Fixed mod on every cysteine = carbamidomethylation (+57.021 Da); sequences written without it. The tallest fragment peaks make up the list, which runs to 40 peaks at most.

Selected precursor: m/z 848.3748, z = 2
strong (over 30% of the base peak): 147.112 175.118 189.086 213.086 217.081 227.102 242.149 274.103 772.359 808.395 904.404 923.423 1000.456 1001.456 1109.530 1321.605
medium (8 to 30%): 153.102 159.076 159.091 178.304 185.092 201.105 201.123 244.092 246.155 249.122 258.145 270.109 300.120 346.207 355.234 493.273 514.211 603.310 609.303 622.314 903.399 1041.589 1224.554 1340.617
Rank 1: SEGTPDSVDWEFAQK
Match confidence: 99%
Molecular formula: C74H106N18O28
Matched intensity: 50%
Bond coverage: 11 of 14
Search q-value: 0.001
Precursor neutral mass: 1694.735 Da
Order taken from the database: S1-E2, S7-V8, A13-Q14
Fragment matches:
mz,ion
147.112,y1
159.076,int GT
159.091,imm(W)
185.092,int PD-28
189.086,a2
213.086,int PD
217.081,b2
258.145,y2-17
274.103,b3
300.120,int PDS
346.207,y3
493.273,y4
514.211,int PDSVD
622.314,y5
808.395,y6
923.423,y7
1109.530,y9
1224.554,y10
1321.605,y11

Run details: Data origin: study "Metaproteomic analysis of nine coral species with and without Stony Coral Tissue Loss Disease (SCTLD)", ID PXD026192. Experimental condition: organism: Dichocoenia stokesii; material: coral nubbin (tissue with skeleton). The digest was prepared with trypsin. Acquired on Orbitrap Fusion Lumos.